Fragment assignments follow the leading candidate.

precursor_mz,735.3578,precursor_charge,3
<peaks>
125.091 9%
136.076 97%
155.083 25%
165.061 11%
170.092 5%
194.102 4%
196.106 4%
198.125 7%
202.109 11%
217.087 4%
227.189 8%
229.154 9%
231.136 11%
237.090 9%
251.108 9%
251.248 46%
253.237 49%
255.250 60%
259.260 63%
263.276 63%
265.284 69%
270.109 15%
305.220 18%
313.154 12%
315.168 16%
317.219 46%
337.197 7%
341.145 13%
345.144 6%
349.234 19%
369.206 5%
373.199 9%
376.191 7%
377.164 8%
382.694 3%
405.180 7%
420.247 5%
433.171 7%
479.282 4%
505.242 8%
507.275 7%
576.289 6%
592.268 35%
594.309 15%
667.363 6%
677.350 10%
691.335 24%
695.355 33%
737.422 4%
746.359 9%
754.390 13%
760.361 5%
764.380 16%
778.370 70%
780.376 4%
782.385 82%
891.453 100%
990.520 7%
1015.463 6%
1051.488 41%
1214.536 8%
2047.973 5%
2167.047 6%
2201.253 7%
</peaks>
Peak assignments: y3 at 376.191, y4 at 505.242, y5 at 592.268, y6 at 691.335, y7 at 778.370, y8 at 891.453, y9 at 990.520, b1 at 420.247, b2 at 507.275, b3 at 594.309, b4 at 695.355, b5 at 782.385, b8 at 1051.488, b9 at 1214.536, y7-18 at 760.361, y14-18^2 at 746.359, b3-18 at 576.289, b4-18 at 677.350, b5-18 at 764.380, a2 at 479.282, a4 at 667.363, a5 at 754.390, internal-PG at 155.083, internal-PGD at 270.109, internal-PGDY at 433.171, immonium Y at 136.076
First choice: [+304.2071]-DSSTSPGDYVLSVSENSR
Assignment confidence: 99%
Modifications: a TMTpro tag on the N-terminus
Molecular formula: C85[13C]7H147N23[15N]2O37
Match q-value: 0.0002
Observed mass: 2203.052 Da
Order not shown by the fragments: P6-D8, N16-R18

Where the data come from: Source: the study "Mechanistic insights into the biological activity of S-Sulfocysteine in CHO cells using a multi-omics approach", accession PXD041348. The material is from Cricetulus griseus. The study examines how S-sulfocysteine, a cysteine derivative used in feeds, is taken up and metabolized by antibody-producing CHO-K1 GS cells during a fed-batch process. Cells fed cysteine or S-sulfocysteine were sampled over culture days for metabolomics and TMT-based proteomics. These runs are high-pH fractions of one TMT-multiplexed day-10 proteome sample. Sample conditions: run type: fraction series; strain: CHO-K1 GS; material: cells; extract: tryptic peptides, high pH reversed-phase fraction; fraction: fraction 2. The digesting enzyme was trypsin. Spectrometer: timsTOF Pro.